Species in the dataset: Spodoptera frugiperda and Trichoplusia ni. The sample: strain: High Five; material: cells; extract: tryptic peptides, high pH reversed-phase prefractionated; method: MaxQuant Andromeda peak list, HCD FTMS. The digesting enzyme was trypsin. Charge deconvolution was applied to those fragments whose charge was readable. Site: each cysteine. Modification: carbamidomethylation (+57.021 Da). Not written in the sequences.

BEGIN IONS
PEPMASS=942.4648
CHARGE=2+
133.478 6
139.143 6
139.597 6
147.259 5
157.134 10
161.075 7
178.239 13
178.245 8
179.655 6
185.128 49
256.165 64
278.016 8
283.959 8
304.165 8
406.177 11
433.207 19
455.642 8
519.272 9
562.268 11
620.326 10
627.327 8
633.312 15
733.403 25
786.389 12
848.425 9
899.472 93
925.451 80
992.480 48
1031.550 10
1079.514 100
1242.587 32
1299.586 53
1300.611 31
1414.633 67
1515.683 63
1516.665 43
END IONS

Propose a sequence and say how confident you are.
LAALTDGYSGSDLTALCR
Confidence: 99%

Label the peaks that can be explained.
157.134: a_2 | 185.128: b_2 | 256.165: b_3 | 519.272: y_4 | 620.326: y_5 | 733.403: y_6 | 848.425: y_7 | 992.480: y_9 | 1079.514: y_10 | 1242.587: y_11 | 1299.586: y_12 | 1414.633: y_13 | 1515.683: y_14

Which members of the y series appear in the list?
y4, y5, y6, y7, y9, y10, y11, y12, y13 and y14.